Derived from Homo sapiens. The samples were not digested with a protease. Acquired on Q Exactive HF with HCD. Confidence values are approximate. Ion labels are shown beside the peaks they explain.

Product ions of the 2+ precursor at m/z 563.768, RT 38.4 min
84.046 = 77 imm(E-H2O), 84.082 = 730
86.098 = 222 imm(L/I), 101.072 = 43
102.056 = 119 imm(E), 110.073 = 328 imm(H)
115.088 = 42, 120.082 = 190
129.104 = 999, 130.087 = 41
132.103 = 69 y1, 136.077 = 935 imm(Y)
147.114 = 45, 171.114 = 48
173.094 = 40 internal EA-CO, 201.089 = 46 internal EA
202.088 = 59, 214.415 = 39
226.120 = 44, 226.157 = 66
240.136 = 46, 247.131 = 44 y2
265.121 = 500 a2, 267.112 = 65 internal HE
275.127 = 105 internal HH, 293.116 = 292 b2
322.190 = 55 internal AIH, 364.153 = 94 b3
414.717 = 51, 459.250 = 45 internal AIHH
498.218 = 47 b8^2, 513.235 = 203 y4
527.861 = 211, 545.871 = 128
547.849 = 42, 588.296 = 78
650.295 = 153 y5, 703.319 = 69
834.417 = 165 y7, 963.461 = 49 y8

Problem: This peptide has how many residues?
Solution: 9 amino acid residues.

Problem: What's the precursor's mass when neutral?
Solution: The expression (m/z − 1.00728) × 2 evaluates to 1125.521 Da.

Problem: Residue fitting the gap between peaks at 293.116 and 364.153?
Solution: Delta = 71.037; match: alanine (A) (residue mass 71.037).

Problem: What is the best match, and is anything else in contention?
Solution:
1. YEAIHHEDL | 0.99

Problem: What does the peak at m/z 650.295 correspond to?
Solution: The signal at m/z 650.295 is annotated y5: the last 5 residues (HHEDL), charge 1+.

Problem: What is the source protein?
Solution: Tyrosine-protein kinase HCK (HCK, P08631), residues 89 to 97.

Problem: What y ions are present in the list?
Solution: y1, y2, y4, y5, y7 and y8.

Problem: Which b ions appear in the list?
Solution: b2, b3 and b8.